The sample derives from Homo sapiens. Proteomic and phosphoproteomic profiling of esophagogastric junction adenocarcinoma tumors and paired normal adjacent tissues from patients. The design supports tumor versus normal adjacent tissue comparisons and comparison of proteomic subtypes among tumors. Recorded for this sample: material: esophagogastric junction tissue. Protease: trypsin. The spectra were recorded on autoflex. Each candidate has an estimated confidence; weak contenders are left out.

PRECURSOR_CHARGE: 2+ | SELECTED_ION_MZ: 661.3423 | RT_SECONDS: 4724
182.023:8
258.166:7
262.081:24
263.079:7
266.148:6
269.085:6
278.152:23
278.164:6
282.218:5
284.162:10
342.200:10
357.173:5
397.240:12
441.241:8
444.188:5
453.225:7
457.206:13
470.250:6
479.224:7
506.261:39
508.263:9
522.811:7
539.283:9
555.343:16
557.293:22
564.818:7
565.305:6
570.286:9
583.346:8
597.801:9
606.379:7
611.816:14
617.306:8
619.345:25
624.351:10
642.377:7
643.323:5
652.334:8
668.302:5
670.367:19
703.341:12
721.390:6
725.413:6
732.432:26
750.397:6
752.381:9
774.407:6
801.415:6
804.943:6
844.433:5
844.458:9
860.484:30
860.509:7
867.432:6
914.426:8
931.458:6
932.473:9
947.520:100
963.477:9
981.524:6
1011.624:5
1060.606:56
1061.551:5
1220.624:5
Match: TC[Carbamidomethyl]LSQLLDIMK
ID confidence: 0.99
Formula: C56H100N14O18S2 | Precursor mass error: -6.1 ppm | Intensity explained: 49% | Taxon: Homo sapiens | Measured neutral mass: 1320.670 Da | Residues whose order the peaks leave open: M10-K11
Fragment assignments: 947.520 is y(8) | 1060.606 is y(9) | 506.261 is y(4) | 860.484 is y(7) | 732.432 is y(6) | 619.345 is y(5) | 262.081 is b(2) | 278.152 is y(2) | 703.341 is b(6) | 342.200 is internal-LLD | 652.334 is prec-18(2+) | 914.426 is b(8)-17 | 931.458 is b(8) | 1220.624 is y(10) | 444.188 is b(4)-18